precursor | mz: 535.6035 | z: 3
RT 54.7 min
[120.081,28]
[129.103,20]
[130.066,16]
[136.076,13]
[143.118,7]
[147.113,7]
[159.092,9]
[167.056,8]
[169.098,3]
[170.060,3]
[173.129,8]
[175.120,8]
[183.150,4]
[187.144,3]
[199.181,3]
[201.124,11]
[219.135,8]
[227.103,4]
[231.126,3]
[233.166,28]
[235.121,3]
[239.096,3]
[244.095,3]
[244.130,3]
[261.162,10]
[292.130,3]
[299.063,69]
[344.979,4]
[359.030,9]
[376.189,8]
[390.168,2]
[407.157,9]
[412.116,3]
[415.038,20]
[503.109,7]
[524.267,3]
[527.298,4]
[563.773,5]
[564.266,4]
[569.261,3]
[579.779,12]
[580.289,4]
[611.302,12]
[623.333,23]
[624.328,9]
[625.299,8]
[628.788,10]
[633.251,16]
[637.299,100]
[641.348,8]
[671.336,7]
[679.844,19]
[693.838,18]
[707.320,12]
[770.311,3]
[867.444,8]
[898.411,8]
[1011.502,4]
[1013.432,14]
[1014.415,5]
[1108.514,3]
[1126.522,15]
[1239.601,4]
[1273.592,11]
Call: FLDKHPEYQDLIS, probability 0.99
Monoisotopic mass: 1603.7882 Da | Mass error: +0.3 ppm | Intensity explained: 48% | Cleavages seen: 7 of 12 | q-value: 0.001 | Observed mass: 1603.789 Da
Ion assignments: 219.135 (y2) | 261.162 (b2) | 376.189 (b3) | 641.348 (b5) | 867.444 (b7) | 579.779 (b9++) | 1273.592 (b10) | 637.299 (b10++) | 693.838 (b11++) | 201.124 (y2-H2O) | 244.130 (b4-NH3++) | 623.333 (b5-H2O) | 628.788 (b10-NH3++) | 233.166 (a2) | 227.103 (int PE) | 235.121 (int HP) | 244.095 (int QD) | 292.130 (int YQ) | 390.168 (int PEY) | 407.157 (int YQD) | 633.251 (int PEYQD) | 120.081 (Imm-F) | 136.076 (Imm-Y)

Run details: The proteins were cleaved with trypsin. The instrument in this experiment was Q Exactive; ions were fragmented by HCD.